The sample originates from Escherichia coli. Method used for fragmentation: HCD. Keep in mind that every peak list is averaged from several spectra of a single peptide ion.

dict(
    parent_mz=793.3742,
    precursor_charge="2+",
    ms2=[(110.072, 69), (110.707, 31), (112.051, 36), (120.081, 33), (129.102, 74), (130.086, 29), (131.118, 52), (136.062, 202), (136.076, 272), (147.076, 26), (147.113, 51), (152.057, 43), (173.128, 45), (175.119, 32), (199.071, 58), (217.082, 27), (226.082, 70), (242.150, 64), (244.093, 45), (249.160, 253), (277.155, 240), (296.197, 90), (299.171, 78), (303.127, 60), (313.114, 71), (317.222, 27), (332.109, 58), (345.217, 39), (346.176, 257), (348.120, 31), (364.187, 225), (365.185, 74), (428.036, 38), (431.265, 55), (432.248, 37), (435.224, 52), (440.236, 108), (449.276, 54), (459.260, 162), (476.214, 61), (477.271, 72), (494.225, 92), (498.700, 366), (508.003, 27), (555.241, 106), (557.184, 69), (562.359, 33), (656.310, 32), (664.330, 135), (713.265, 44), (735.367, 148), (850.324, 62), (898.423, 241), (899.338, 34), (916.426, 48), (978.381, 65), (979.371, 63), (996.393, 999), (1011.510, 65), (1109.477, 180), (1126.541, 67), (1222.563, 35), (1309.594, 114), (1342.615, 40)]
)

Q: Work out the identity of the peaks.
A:
m/z 147.076: y1 +Q
m/z 440.236: y3 +RH
m/z 656.310: y5 +TD
m/z 899.338: y6 +Y[Phospho]
m/z 996.393: y7 +P
m/z 498.700: y7(2+)
m/z 1109.477: y8 +L
m/z 1222.563: y9 +L
m/z 1309.594: y10 +S
m/z 277.155: b2 +YL
m/z 364.187: b3 +S
m/z 477.271: b4 +L
m/z 978.381: y7-H2O
m/z 979.371: y7-NH3
m/z 346.176: b3-H2O
m/z 459.260: b4-H2O
m/z 249.160: a2
m/z 449.276: a4
m/z 199.071: int(TD-H2O)
m/z 217.082: int(TD)
m/z 713.265: int(PY[Phospho]TDR)
m/z 850.324: int(PY[Phospho]TDRH)
m/z 110.072: Imm-H
m/z 136.076: Imm-Y
m/z 365.185: b3 isotope

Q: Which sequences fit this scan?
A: YLSLLPY[Phospho]TDRHQ [very likely]